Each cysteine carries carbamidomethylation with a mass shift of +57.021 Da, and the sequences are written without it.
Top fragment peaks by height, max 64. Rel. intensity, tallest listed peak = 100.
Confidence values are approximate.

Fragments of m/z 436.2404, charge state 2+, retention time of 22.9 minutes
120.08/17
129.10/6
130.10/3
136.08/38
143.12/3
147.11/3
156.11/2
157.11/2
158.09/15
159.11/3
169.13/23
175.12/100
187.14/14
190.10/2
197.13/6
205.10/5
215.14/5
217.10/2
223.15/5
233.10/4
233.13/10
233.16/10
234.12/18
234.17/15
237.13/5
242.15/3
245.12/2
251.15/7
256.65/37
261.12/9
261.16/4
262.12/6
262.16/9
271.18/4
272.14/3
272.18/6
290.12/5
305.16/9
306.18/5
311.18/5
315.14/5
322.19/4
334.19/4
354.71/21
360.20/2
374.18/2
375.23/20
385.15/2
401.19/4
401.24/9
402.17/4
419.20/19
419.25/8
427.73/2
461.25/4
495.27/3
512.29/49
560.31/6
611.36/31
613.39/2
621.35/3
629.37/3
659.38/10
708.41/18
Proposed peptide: YPVHLSR
Estimated confidence: near certain, 99%
Theoretical neutral mass: 870.4712 Da
Mass error: -5.7 ppm
Bonds covered: 5 of 6
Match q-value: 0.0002
Protein: dCTP pyrophosphatase 1 (Dctpp1, Q9QY93)
Neutral mass: 870.466 Da
Residues whose order the peaks leave open: L5-S6
Marked peaks: y1 175.12, y4 512.29, imm(Y) 136.08, y4^2+ 256.65, y5 611.36, internal-PV-28 169.13, y6^2+ 354.71, y3 375.23, y6 708.41, y1-17 158.09, a2 233.13, b2 261.12, internal-HL 251.15, internal-PV 197.13, y5^2+ 306.18, internal-HL-28 223.15, internal-VH 237.13, internal-PVH 334.19, y4-17 495.27, p-17^2+ 427.73, y2-17 245.12, y1-18 157.11

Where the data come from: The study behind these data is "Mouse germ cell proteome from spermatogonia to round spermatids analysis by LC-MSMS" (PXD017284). Species of origin: Mus musculus. Sample details: material: male germ cells; fraction: fraction 4. The proteins had been digested by trypsin. Which instrument and fragmentation? Q Exactive HF and HCD.